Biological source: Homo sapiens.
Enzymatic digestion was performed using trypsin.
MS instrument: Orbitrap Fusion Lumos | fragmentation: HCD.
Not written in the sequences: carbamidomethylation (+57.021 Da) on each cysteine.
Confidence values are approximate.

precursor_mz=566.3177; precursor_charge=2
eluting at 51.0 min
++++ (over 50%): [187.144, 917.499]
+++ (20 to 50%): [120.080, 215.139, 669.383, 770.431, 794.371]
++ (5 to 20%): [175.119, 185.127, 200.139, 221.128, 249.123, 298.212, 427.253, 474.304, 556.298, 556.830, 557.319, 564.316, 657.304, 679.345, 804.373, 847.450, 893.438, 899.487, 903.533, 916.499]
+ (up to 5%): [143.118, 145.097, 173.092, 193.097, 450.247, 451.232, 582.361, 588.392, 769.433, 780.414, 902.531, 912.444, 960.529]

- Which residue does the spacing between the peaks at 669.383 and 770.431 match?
  Delta = 101.048; match: threonine (T) (residue mass 101.048).

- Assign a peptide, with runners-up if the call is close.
  * TLFTLEELR[Label:13C(6)15N(4)]: 99%

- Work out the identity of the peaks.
  y1 (185.127), y2 (298.212), y3 (427.253), y4 (556.298), y5 (669.383), y6 (770.431), y7 (917.499), b2 (215.139), y7-H2O (899.487), y7-H2O²⁺ (450.247), a2 (187.144), precursor-H2O²⁺ (557.319), int FT-CO (221.128), int FT (249.123), immonium F (120.080)

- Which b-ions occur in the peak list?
  b2.